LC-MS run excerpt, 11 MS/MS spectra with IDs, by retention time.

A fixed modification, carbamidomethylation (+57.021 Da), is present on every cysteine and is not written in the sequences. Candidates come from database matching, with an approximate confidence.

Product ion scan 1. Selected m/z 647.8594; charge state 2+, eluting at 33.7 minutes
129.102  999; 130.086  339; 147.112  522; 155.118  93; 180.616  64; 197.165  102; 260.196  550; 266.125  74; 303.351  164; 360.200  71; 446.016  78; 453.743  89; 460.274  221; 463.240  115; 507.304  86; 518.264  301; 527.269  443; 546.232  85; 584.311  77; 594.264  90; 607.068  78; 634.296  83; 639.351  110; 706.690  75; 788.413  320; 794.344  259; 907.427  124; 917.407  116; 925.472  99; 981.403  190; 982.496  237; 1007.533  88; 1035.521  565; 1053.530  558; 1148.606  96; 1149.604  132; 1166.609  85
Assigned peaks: 147.112 is y1 +K, 260.196 is y2 +I, 460.274 is y4 +AE, 788.413 is y7 +AQE, 925.472 is y8 +H, 463.240 is y8++, 982.496 is y9 +G, 1053.530 is y10 +A, 527.269 is y10++, 1166.609 is y11 +I, 507.304 is b5, 453.743 is b9++, 1035.521 is b10 +E, 518.264 is b10++, 1148.606 is b11 +I, 129.102 is y1-H2O, 130.086 is y1-NH3, 639.351 is prec-NH3++, 266.125 is internal AGH, 1149.604 is b11 isotope
Top candidate: KIAGHAQEAEIK
ID confidence: 99%

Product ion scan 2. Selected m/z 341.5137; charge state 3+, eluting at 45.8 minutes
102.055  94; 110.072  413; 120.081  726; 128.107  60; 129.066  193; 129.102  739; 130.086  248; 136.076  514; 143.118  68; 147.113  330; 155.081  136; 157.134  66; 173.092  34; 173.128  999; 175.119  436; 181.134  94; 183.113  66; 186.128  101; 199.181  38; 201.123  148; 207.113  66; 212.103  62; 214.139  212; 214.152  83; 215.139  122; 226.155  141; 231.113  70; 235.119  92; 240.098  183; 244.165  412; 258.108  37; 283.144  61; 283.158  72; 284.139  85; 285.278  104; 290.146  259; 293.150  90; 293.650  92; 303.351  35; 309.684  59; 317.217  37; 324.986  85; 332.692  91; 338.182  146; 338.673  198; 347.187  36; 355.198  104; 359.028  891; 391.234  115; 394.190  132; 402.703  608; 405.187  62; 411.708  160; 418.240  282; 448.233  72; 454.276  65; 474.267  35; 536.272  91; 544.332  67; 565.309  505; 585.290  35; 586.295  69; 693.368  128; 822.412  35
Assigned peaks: 175.119 is y1 +R, 290.146 is y2 +D, 418.240 is y3 +K, 565.309 is y4 +F, 283.158 is y4++, 693.368 is y5 +Q, 347.187 is y5++, 822.412 is y6 +E, 411.708 is y6++, 201.123 is b2 +SL, 338.182 is y5-H2O++, 338.673 is y5-NH3++, 402.703 is y6-H2O++, 183.113 is b2-H2O, 173.128 is a2, 240.098 is internal EQ-H2O, 258.108 is internal EQ, 102.055 is Imm-E, 120.081 is Imm-F
Top candidate: SLEQFKDR
ID confidence: 99%

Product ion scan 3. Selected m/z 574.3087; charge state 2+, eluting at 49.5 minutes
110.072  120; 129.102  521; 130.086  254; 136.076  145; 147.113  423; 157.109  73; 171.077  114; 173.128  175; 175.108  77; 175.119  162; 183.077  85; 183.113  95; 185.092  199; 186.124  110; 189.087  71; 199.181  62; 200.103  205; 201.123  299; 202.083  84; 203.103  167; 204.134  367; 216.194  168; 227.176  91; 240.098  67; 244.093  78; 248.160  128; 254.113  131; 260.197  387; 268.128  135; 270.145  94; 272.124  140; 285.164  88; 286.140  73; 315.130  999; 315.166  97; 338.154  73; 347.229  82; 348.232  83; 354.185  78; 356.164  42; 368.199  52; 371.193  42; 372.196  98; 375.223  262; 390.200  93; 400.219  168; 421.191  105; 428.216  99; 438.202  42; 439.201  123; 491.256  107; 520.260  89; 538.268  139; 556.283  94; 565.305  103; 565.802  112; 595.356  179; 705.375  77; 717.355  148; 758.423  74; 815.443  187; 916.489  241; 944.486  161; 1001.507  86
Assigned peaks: 147.113 is y1 +K, 204.134 is y2 +G, 390.200 is y4 +GE, 595.356 is b5, 758.423 is b6 +Y, 815.443 is b7 +G, 944.486 is b8 +E, 1001.507 is b9 +G, 129.102 is y1-H2O, 130.086 is y1-NH3, 186.124 is y2-H2O, 315.166 is y3-H2O, 268.128 is y5-H2O++, 916.489 is a8, 565.305 is prec-H2O++, 565.802 is prec-NH3++, 244.093 is internal GEG, 136.076 is Imm-Y
Top candidate: RPVIEYGEGK
ID confidence: 99%

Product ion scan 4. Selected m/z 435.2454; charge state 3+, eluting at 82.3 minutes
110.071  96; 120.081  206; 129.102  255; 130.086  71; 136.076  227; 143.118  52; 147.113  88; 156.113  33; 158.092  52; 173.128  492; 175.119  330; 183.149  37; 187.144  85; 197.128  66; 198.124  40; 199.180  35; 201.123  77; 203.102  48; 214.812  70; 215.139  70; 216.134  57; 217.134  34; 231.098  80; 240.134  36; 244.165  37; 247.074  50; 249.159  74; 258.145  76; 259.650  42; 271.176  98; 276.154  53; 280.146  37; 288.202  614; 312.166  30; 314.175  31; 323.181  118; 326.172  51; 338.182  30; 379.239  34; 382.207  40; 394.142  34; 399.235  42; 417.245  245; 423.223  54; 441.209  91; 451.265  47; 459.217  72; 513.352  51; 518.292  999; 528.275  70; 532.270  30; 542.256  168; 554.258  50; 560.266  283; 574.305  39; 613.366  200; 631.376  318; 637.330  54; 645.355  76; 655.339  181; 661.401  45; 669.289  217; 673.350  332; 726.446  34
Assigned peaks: 175.119 is y1 +R, 288.202 is y2 +I, 417.245 is y3 +E, 518.292 is y4 +T, 259.650 is y4++, 631.376 is y5 +L, 459.217 is b5, 560.266 is b6 +T, 673.350 is b7 +L, 158.092 is y1-NH3, 271.176 is y2-NH3, 399.235 is y3-H2O, 613.366 is y5-H2O, 726.446 is y6-H2O, 312.166 is b4-H2O, 441.209 is b5-H2O, 542.256 is b6-H2O, 655.339 is b7-H2O, 532.270 is a6, 645.355 is a7, 187.144 is internal TL-CO, 197.128 is internal TL-H2O, 198.124 is internal SK-H2O, 203.102 is internal ET-CO, 215.139 is internal TL, 216.134 is internal SK, 231.098 is internal ET, 240.134 is internal KE-H2O, 258.145 is internal KE
Top candidate: GGSKETLLTEIR
ID confidence: 99%

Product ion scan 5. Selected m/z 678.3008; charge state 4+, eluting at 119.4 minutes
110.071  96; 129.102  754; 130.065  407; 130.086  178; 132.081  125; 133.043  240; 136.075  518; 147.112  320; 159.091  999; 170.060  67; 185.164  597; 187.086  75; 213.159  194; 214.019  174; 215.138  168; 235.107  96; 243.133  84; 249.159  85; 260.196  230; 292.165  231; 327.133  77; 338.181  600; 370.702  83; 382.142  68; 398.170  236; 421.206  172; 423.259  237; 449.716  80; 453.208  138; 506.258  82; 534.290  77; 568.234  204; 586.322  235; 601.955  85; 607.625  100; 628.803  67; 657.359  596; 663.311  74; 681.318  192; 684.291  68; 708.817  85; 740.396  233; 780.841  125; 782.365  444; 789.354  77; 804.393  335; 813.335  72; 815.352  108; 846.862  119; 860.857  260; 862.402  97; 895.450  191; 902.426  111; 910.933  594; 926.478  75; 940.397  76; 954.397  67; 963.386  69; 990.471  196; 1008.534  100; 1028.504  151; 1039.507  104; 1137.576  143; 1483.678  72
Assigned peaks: 147.112 is y1 +K, 260.196 is y2 +I, 423.259 is y3 +Y, 586.322 is y4 +Y, 657.359 is y5 +A, 804.393 is y6 +M(+15.99), 990.471 is y7 +W, 292.165 is b2 +YK, 421.206 is b3 +E, 534.290 is b4 +L, 1028.504 is b8, 628.803 is b10++ +PM, 708.817 is b11++ +C, 780.841 is b13++ +SG, 860.857 is b14++ +C, 129.102 is y1-H2O, 130.086 is y1-NH3, 740.396 is y6-CH4SO, 926.478 is y7-CH4SO, 382.142 is internal M(+15.99)AY, 398.170 is internal AYY, 110.071 is Imm-H, 133.043 is Imm-C(cam), 136.075 is Imm-Y, 159.091 is Imm-W
Top candidate: YKELVEEHPMCSGCWM(+15.99)AYYIK
ID confidence: 99%

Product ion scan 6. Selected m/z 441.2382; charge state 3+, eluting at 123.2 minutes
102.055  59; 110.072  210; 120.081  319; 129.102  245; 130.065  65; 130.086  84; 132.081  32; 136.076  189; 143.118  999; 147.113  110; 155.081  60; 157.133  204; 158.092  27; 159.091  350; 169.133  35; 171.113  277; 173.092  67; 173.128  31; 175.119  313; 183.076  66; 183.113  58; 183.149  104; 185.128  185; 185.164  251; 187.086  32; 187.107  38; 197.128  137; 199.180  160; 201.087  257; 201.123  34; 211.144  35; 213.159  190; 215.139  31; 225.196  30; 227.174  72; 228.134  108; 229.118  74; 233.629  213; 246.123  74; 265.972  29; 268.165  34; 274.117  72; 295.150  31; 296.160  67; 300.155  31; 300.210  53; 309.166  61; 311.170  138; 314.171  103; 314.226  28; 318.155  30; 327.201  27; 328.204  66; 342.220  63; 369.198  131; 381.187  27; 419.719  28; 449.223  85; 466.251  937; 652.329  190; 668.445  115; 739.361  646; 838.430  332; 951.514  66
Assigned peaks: 175.119 is y1 +R, 369.198 is y3 +GH, 466.251 is y4 +P, 233.629 is y4++, 652.329 is y5 +W, 739.361 is y6 +S, 838.430 is y7 +V, 419.719 is y7++, 951.514 is y8 +I, 171.113 is b2 +GL, 300.155 is b3 +E, 158.092 is y1-NH3, 295.150 is y2-NH3, 449.223 is y4-NH3, 318.155 is y5-NH3++, 143.118 is a2, 155.081 is internal PG, 157.133 is internal AI-CO, 173.092 is internal EA-CO, 183.076 is internal EA-H2O, 185.128 is internal AI, 185.164 is internal IV-CO, 187.107 is internal VS, 201.087 is internal EA, 213.159 is internal IV, 246.123 is internal SW-CO, 274.117 is internal SW, 296.160 is internal LEA-H2O, 314.171 is internal LEA, 102.055 is Imm-E, 110.072 is Imm-H, 159.091 is Imm-W
Top candidate: GLEAIVSWPGHR
ID confidence: 99%

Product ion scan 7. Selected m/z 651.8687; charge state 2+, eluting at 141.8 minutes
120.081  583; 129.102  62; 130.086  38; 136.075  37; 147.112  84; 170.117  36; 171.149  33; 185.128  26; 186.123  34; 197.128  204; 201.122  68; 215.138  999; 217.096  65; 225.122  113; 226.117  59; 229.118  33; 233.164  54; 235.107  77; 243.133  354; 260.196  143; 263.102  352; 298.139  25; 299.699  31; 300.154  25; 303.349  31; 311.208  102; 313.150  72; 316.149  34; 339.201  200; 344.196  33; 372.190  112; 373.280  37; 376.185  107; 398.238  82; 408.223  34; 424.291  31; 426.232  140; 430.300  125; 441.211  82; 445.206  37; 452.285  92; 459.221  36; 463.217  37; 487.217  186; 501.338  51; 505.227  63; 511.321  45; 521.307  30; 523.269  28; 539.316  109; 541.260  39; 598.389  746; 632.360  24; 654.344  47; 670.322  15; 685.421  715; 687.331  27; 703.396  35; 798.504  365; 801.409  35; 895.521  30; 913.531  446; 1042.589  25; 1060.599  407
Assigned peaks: 147.112 is y1 +K, 260.196 is y2 +I, 373.280 is y3 +I, 430.300 is y4 +G, 501.338 is y5 +A, 598.389 is y6 +P, 299.699 is y6++, 685.421 is y7 +S, 798.504 is y8 +L, 913.531 is y9 +D, 1060.599 is y10 +F, 243.133 is b2 +EL, 505.227 is b4 +FD, 129.102 is y1-H2O, 130.086 is y1-NH3, 895.521 is y9-H2O, 1042.589 is y10-H2O, 225.122 is b2-H2O, 372.190 is b3-H2O, 487.217 is b4-H2O, 687.331 is b6-H2O, 215.138 is a2, 201.122 is internal LS, 226.117 is internal PAG, 229.118 is internal DL, 235.107 is internal FD-CO, 263.102 is internal FD, 298.139 is internal DLS-H2O, 313.150 is internal SPAG, 316.149 is internal DLS, 339.201 is internal PAGI, 376.185 is internal LFD, 452.285 is internal PAGII, 463.217 is internal FDLS, 120.081 is Imm-F
Top candidate: ELFDLSPAGIIK
ID confidence: 99%

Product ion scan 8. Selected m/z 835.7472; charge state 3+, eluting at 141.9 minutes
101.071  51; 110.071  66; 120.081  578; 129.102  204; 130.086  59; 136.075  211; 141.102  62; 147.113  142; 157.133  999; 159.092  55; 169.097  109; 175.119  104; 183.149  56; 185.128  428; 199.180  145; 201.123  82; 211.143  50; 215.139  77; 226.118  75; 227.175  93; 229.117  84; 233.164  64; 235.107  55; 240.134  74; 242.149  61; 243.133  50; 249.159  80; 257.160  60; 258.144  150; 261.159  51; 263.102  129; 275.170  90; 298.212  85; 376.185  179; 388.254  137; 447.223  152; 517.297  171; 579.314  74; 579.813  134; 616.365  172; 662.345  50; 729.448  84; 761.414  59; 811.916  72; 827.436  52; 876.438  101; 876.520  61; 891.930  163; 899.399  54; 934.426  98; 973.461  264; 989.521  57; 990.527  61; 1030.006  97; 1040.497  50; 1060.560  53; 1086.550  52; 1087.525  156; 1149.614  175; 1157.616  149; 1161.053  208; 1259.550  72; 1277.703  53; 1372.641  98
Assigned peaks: 147.113 is y1 +K, 275.170 is y2 +Q, 388.254 is y3 +L, 517.297 is y4 +E, 616.365 is y5 +V, 729.448 is y6 +I, 876.520 is y7 +F, 1149.614 is y10 +GSE, 1277.703 is y11 +K, 811.916 is y14++ +TDE, 891.930 is y15++ +C, 973.461 is y16++ +Y, 1030.006 is y17++ +L, 1087.525 is y18++ +D, 1161.053 is y19++ +F, 185.128 is b2 +AI, 447.223 is b4 +FD, 129.102 is y1-H2O, 130.086 is y1-NH3, 257.160 is y2-H2O, 258.144 is y2-NH3, 157.133 is a2, 201.123 is internal DL-CO, 215.139 is internal EL-CO, 229.117 is internal DL, 233.164 is internal IF-CO, 235.107 is internal FD-CO, 242.149 is internal LQ, 243.133 is internal EL, 261.159 is internal IF, 263.102 is internal FD, 376.185 is internal IFD, 101.071 is Imm-Q, 120.081 is Imm-F, 136.075 is Imm-Y
Top candidate: AIFDLYCTDEKGSEFIVELQK
ID confidence: 99%

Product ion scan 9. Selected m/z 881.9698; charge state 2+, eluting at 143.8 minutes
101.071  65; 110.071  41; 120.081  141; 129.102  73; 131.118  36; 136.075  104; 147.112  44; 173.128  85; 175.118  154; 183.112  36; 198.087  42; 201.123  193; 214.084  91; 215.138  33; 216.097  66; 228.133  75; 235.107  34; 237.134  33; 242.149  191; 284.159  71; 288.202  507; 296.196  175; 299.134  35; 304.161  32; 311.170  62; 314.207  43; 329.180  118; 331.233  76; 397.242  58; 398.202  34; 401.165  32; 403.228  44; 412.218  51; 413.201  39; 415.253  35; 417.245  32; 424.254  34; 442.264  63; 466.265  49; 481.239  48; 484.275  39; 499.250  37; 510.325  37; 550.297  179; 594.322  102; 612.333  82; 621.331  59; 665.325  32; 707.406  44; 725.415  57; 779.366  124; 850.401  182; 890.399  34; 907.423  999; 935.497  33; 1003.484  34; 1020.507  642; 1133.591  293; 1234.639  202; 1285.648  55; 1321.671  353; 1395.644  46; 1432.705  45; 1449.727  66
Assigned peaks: 175.118 is y1 +R, 288.202 is y2 +L, 403.228 is y3 +D, 550.297 is y4 +F, 665.325 is y5 +D, 779.366 is y6 +N, 850.401 is y7 +A, 907.423 is y8 +G, 1020.507 is y9 +L, 1133.591 is y10 +L, 1234.639 is y11 +T, 1321.671 is y12 +S, 1449.727 is y13 +Q, 201.123 is b2 +LS, 314.207 is b3 +L, 442.264 is b4 +Q, 890.399 is y8-NH3, 1003.484 is y9-NH3, 1432.705 is y13-NH3, 183.112 is b2-H2O, 296.196 is b3-H2O, 424.254 is b4-H2O, 612.333 is b6-H2O, 725.415 is b7-H2O, 173.128 is a2, 198.087 is internal QS-H2O, 215.138 is internal TL, 216.097 is internal QS, 242.149 is internal LQ, 311.170 is internal SLQ-H2O, 329.180 is internal SLQ, 415.253 is internal STLL, 101.071 is Imm-Q, 120.081 is Imm-F
Top candidate: LSLQSTLLGANDFDLR
ID confidence: 99%

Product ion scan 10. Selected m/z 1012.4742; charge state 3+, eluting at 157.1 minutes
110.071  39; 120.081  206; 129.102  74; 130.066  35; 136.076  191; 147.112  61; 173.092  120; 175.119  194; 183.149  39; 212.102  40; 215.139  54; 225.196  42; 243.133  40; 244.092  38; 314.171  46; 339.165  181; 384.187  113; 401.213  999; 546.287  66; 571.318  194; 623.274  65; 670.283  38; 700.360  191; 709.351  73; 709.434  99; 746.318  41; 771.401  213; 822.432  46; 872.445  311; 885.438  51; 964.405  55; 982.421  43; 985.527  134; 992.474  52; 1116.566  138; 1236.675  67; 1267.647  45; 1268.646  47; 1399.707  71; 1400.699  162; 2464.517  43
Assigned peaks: 175.119 is y1 +R, 401.213 is y3 +PE, 571.318 is y5 +GI, 700.360 is y6 +E, 771.401 is y7 +A, 872.445 is y8 +T, 985.527 is y9 +I, 1116.566 is y10 +M, 173.092 is b2 +TA, 982.421 is b9, 384.187 is y3-NH3, 964.405 is b9-H2O, 215.139 is internal IT, 243.133 is internal LE, 314.171 is internal EAL, 120.081 is Imm-F, 136.076 is Imm-Y
Top candidate: TAYDVTMEALEIGGFSSM(+15.99)MITAEGIPER
ID confidence: 90%

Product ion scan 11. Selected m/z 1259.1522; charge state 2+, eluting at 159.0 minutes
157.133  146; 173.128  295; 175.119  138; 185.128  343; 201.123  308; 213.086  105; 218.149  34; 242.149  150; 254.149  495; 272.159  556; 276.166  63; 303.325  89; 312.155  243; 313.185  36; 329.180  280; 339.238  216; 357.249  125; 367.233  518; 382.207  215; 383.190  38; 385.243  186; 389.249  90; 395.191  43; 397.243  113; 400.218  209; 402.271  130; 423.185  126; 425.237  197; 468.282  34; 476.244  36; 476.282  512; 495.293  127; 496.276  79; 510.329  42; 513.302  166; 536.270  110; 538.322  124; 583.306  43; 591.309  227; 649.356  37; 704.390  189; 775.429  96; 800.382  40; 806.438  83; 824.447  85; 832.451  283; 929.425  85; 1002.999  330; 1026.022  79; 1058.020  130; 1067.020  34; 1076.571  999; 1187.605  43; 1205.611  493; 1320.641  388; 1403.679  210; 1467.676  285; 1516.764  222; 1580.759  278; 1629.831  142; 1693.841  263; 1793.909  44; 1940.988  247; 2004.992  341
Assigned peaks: 175.119 is y1 +R, 276.166 is y2 +T, 389.249 is y3 +L, 476.282 is y4 +S, 591.309 is y5 +D, 704.390 is y6 +L, 775.429 is y7 +A, 832.451 is y8 +G, 1076.571 is y10 +PF, 1205.611 is y11 +E, 1320.641 is y12 +D, 1467.676 is y13 +M(+15.99), 1580.759 is y14 +L, 1693.841 is y15 +L, 1067.020 is y19++, 185.128 is b2 +AL, 272.159 is b3 +S, 385.243 is b4 +I, 824.447 is b8, 1187.605 is y11-H2O, 1403.679 is y13-CH4SO, 1516.764 is y14-CH4SO, 1058.020 is y19-H2O++, 254.149 is b3-H2O, 367.233 is b4-H2O, 806.438 is b8-H2O, 157.133 is a2, 357.249 is a4, 173.128 is internal LS-CO, 201.123 is internal LS, 242.149 is internal GAL
Top candidate: ALSINPEVLLM(+15.99)DEPFGALDSLTR
ID confidence: 99%

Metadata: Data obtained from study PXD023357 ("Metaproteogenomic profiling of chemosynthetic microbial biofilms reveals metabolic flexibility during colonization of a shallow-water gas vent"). Sample conditions: organism: microbial mat metagenome (Epsilon- and Gammaproteobacteria); material: filamentous microbial biofilm; setting: shallow-water marine gas vent, about 3 m depth; extract: total protein, Laemmli buffer and urea, in-gel trypsin digest; method: label-free nanoLC-MS/MS, C18, Q Exactive HF, data-dependent acquisition. Proteins were digested with trypsin.